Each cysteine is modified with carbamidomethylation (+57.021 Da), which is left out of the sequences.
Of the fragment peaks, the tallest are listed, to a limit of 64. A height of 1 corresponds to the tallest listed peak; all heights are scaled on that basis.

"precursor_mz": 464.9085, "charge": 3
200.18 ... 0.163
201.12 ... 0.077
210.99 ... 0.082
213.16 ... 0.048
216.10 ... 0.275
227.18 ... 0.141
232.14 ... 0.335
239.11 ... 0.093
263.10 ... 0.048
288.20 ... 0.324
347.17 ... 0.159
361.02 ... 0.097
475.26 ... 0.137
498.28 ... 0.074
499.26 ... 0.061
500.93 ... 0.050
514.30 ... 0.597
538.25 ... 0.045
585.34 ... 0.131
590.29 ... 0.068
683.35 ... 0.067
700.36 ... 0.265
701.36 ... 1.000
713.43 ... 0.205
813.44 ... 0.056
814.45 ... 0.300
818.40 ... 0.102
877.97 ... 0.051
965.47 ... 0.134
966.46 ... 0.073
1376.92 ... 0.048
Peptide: VLSQFDLDKN[+0.9840]GR
Estimated probability: 0.99
Theoretical neutral mass: 1391.7045 Da
Share of listed intensity explained: 19%
Residues whose order the peaks leave open: V1-L2, S3-Q4, D6-L7, G11-R12
Peak annotations:
mz,ion
213.16,b2
232.14,y2
347.17,y3
475.26,y4
538.25,y9-H2O²⁺
590.29,y5
818.40,y7
965.47,y8

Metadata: Species in the dataset: Synechococcus sp. and Picosynechococcus sp. PCC 7002. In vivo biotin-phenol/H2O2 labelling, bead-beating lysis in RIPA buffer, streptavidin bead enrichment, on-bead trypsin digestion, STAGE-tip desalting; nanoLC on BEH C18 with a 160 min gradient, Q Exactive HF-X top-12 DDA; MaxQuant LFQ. Sample conditions: strain: PCC 7002; material: cells; medium: A+ medium, 37 °C, continuous light; treatment: biotin-phenol 2.5 mM 30 min then H2O2 10 mM 1 min (APEX2 labelling); extract: streptavidin enrichment of biotinylated proteins, on-bead trypsin digest. Protein digestion was performed with trypsin. The spectra were recorded on Q Exactive HF-X. Charge deconvolution was applied to those fragments whose charge was readable.